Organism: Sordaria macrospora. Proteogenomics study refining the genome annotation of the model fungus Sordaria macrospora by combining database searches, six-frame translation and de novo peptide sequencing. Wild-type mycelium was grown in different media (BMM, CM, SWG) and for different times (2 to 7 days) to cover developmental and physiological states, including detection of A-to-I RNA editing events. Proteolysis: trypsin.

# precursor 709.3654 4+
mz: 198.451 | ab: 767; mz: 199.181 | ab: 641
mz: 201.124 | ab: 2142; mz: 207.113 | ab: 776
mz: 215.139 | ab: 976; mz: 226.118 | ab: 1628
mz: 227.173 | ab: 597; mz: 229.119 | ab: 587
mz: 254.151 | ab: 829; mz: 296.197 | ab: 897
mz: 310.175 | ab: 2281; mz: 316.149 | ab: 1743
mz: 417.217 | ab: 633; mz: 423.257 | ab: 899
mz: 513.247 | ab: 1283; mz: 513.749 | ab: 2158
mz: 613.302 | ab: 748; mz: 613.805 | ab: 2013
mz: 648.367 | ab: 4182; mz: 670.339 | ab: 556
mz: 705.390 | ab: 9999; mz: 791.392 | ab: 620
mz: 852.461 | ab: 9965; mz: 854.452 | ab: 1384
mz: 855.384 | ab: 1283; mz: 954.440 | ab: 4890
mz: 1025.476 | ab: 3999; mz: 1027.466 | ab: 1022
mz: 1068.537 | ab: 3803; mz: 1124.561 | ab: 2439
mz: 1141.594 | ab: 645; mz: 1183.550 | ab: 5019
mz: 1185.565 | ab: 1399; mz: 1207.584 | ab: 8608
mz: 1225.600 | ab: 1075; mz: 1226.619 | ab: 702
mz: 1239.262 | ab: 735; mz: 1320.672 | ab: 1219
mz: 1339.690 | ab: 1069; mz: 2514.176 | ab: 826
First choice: AYM[Oxidation]RPYGVAVTLISLDSEFGPQLYK
Est. probability: 0.99
Competing matches: -
Modified residues: oxidation on M3; Calculated monoisotopic mass: 2833.4361 Da; Precursor error: -1.3 ppm; Share of listed intensity explained: 81%; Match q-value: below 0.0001; Measured neutral mass: 2833.432 Da; Order not fixed by the main ion series: A1-G7, L12-L15, S17-E18, P21-Q22, Y24-K25
Annotated peaks:
| m/z | ion |
|---|---|
| 199.181 | int LI-CO |
| 201.124 | int VT |
| 207.113 | a2 |
| 215.139 | int TL |
| 226.118 | int PQ |
| 227.173 | int LI |
| 229.119 | int LD |
| 310.175 | y2 |
| 316.149 | int SLD |
| 423.257 | y3 |
| 513.247 | b9 2+ |
| 613.302 | b11 2+ |
| 648.367 | y5 |
| 705.390 | y6 |
| 852.461 | y7 |
| 855.384 | b7 |
| 954.440 | b8 |
| 1025.476 | b9 |
| 1068.537 | y9 |
| 1124.561 | b10 |
| 1183.550 | y10 |
| 1207.584 | b11-H2O |
| 1225.600 | b11 |
| 1320.672 | b12-H2O |